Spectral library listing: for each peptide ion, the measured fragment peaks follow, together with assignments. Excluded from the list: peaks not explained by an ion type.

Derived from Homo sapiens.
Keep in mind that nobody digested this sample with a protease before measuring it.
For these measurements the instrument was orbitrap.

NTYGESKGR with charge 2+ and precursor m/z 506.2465
74.061 | 0.04 (immonium T)
84.046 | 0.01 (immonium E-H2O)
87.056 | 0.04 (a1)
136.076 | 0.21 (immonium Y)
175.120 | 0.02 (y1)
188.103 | 0.25 (a2)
198.088 | 0.07 (b2-H2O)
199.072 | 0.02 (b2-NH3)
216.098 | 0.21 (b2)
216.135 | 0.01 (internal SK)
221.093 | 0.02 (internal YG)
232.141 | 0.04 (y2)
237.123 | 0.07 (internal TY-CO)
247.108 | 0.02 (internal TY-H2O)
265.118 | 0.01 (internal TY)
317.170 | 0.05 (y6++)
360.236 | 0.02 (y3)
361.150 | 0.04 (b3-H2O)
379.165 | 0.03 (b3)
447.268 | 0.15 (y4)
497.242 | 0.06 (precursor-H2O++)
497.735 | 0.11 (precursor-NH3++)
576.311 | 0.09 (y5)
615.323 | 0.02 (y6-H2O)
616.304 | 0.02 (y6-NH3)
633.332 | 0.65 (y6)
796.394 | 1.00 (y7)
879.431 | 0.04 (y8-H2O)
897.442 | 0.21 (y8)
1011.490 | 0.34 (precursor)
Confidence: 99%

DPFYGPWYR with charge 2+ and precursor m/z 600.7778
120.081 | 0.65 (immonium F)
136.076 | 0.06 (immonium Y)
155.081 | 0.01 (internal GP)
159.091 | 0.01 (immonium W)
175.119 | 0.09 (y1)
185.092 | 0.26 (a2)
213.087 | 0.26 (b2)
217.133 | 0.08 (internal PF-CO)
245.129 | 0.07 (internal PF)
284.140 | 0.02 (internal PW)
338.183 | 0.03 (y2)
341.160 | 0.03 (internal GPW)
342.145 | 0.07 (b3-H2O)
360.156 | 0.28 (b3)
495.222 | 0.02 (a4)
523.216 | 0.01 (b4)
604.284 | 0.02 (y4-NH3)
621.314 | 0.26 (y4)
661.312 | 0.05 (y5-NH3)
678.336 | 1.00 (y5)
841.399 | 0.88 (y6)
988.468 | 0.48 (y7)
1085.526 | 0.02 (y8)
Confidence: 99%

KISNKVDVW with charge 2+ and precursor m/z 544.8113
84.082 | 1.00 (immonium K-NH3)
86.097 | 0.54 (immonium L/I)
101.108 | 0.10 (a1)
159.092 | 0.11 (immonium W)
205.098 | 0.52 (y1)
224.176 | 0.04 (b2-H2O)
242.187 | 0.08 (b2)
304.166 | 0.11 (y2)
330.178 | 0.05 (internal SNK)
434.252 | 0.06 (b8-NH3++)
442.263 | 0.08 (internal KVDV)
571.356 | 0.04 (b5)
652.413 | 0.07 (b6-H2O)
670.421 | 0.08 (b6)
768.429 | 0.09 (b7-NH3)
785.456 | 0.40 (b7)
847.433 | 0.39 (y7)
866.510 | 0.03 (b8-H2O)
884.525 | 0.33 (b8)
960.517 | 0.12 (y8)
1088.614 | 0.80 (precursor)
Confidence: 99%

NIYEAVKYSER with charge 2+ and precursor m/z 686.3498
136.076 | 0.09 (immonium Y)
175.119 | 0.08 (y1)
200.140 | 0.52 (a2)
228.135 | 0.20 (b2)
265.119 | 0.01 (internal YE-CO)
293.114 | 0.05 (internal YE)
364.151 | 0.05 (internal YEA)
391.196 | 0.11 (b3)
426.734 | 0.03 (y7++)
482.253 | 0.01 (b8-H2O++)
491.253 | 0.03 (b8++)
520.239 | 0.02 (b4)
554.258 | 0.15 (y4)
591.279 | 0.05 (b5)
665.323 | 0.01 (y5-NH3)
682.352 | 0.18 (y5)
781.420 | 0.16 (y6)
852.459 | 0.30 (y7)
963.491 | 0.03 (b8-H2O)
964.482 | 0.01 (b8-NH3)
981.496 | 0.31 (b8)
1126.559 | 0.01 (y9-H2O)
1127.546 | 0.02 (y9-NH3)
1144.560 | 1.00 (y9)
1257.646 | 0.08 (y10)
Confidence: 99%

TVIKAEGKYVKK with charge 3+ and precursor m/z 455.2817
129.102 | 0.94 (y1-H2O)
130.087 | 0.11 (y1-NH3)
136.076 | 0.05 (immonium Y)
147.113 | 0.15 (y1)
173.129 | 1.00 (a2)
183.113 | 0.10 (b2-H2O)
201.123 | 0.29 (b2)
275.208 | 0.05 (y2)
426.245 | 0.06 (y7++)
449.283 | 0.05 (precursor-H2O+++)
537.349 | 0.08 (y4)
631.899 | 0.05 (y11++)
722.460 | 0.13 (y6)
851.495 | 0.08 (y7)
904.526 | 0.08 (y8-H2O)
922.535 | 0.41 (y8)
1032.620 | 0.12 (y9-H2O)
1050.632 | 0.43 (y9)
1145.702 | 0.11 (y10-H2O)
1163.715 | 0.78 (y10)
Confidence: 99%

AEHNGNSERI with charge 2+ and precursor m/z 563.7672
86.097 | 0.01 (immonium L/I)
110.072 | 0.33 (immonium H)
173.093 | 0.06 (a2)
201.087 | 0.02 (b2)
224.117 | 0.01 (internal HN-CO)
252.109 | 0.08 (internal HN)
271.179 | 0.01 (y2-NH3)
288.204 | 0.02 (y2)
320.137 | 0.07 (b3-H2O)
338.147 | 0.15 (b3)
417.246 | 0.01 (y3)
452.190 | 0.02 (b4)
454.723 | 0.03 (y8-H2O++)
489.707 | 0.01 (b9-NH3++)
498.219 | 0.03 (b9++)
504.279 | 0.02 (y4)
528.248 | 0.02 (y9++)
555.255 | 0.09 (precursor-NH3++)
618.325 | 0.02 (y5)
658.316 | 0.01 (y6-NH3)
675.345 | 0.24 (y6)
772.365 | 0.07 (y7-NH3)
789.387 | 0.54 (y7)
909.420 | 0.14 (y8-NH3)
926.448 | 1.00 (y8)
1037.477 | 0.07 (y9-H2O)
1126.527 | 0.66 (precursor)
Confidence: 99%